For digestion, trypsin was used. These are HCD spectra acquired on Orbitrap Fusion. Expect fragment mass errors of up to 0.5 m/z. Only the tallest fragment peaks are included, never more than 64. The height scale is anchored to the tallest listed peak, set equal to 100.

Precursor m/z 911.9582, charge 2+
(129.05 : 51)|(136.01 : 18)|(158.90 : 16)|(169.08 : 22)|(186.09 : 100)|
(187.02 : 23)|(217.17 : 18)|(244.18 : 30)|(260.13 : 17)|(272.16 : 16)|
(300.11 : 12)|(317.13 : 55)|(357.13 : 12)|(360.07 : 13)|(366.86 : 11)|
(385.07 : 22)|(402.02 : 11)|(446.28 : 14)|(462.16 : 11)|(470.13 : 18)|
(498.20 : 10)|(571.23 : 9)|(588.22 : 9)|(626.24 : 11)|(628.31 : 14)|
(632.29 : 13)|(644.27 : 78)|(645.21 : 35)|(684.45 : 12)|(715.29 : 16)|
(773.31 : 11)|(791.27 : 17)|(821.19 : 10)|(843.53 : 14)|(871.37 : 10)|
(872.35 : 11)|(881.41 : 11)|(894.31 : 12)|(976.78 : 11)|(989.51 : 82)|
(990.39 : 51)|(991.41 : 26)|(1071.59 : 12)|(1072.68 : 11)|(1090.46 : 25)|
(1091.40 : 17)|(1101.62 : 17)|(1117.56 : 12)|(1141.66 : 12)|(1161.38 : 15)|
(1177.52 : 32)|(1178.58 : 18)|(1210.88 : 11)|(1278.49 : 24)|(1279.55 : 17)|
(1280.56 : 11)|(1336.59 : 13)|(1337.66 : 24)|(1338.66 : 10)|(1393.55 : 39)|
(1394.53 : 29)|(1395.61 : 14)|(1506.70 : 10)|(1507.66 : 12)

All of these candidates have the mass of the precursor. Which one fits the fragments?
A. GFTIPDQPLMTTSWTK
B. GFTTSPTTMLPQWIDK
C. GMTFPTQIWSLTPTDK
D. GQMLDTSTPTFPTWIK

D: GQMLDTSTPTFPTWIK.

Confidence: 0.99
Fragment ions: 129.05 -> y1-H2O | 158.90 -> imm W | 169.08 -> b2-NH3 | 186.09 -> b2 | 260.13 -> y2 | 300.11 -> b3-NH3 | 317.13 -> b3 | 402.02 -> a4 | 446.28 -> y3 | 626.24 -> y5-H2O | 628.31 -> b6-H2O | 644.27 -> y5 | 645.21 -> y5 iso1 | 715.29 -> b7-H2O | 773.31 -> y6-H2O | 791.27 -> y6 | 989.51 -> y8 | 990.39 -> y8 iso1 | 1090.46 -> y9 | 1091.40 -> y9 iso1 | 1161.38 -> b11-H2O | 1177.52 -> y10 | 1178.58 -> y10 iso1 | 1278.49 -> y11 | 1279.55 -> y11 iso1 | 1393.55 -> y12 | 1394.53 -> y12 iso1 | 1506.70 -> y13